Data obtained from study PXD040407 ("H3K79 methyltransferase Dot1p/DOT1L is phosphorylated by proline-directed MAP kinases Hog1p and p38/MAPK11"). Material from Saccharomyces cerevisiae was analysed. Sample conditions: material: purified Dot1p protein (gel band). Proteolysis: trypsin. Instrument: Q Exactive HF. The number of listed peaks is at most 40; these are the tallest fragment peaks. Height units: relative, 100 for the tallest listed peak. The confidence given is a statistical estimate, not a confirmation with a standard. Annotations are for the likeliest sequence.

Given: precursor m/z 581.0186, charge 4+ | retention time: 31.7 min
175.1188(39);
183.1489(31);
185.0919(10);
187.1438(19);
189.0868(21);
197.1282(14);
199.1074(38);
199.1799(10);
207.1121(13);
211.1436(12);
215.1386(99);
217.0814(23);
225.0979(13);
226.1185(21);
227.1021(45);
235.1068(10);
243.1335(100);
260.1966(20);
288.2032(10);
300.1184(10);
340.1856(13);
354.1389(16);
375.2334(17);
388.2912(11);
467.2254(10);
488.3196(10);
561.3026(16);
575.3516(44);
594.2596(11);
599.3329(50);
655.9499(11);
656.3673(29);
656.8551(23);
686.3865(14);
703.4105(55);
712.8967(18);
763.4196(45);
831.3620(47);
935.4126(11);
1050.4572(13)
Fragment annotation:
y2	260.1966
y3	388.2912
y9	1050.4572
y10(2+)	594.2596
y16(3+)	655.9499
b2	243.1335
a2	215.1386
int. EIP	340.1856
Assignment: IEIPELM[Oxidation]YEHDDDDSDKLK 90%
Elemental formula: C99H153N23O39S; Theoretical neutral mass: 2320.0417 Da; Precursor mass error: +1.6 ppm; Matched intensity: 27%; Backbone bonds with an ion: 6 of 18; Species: Saccharomyces cerevisiae; Precursor neutral mass: 2320.045 Da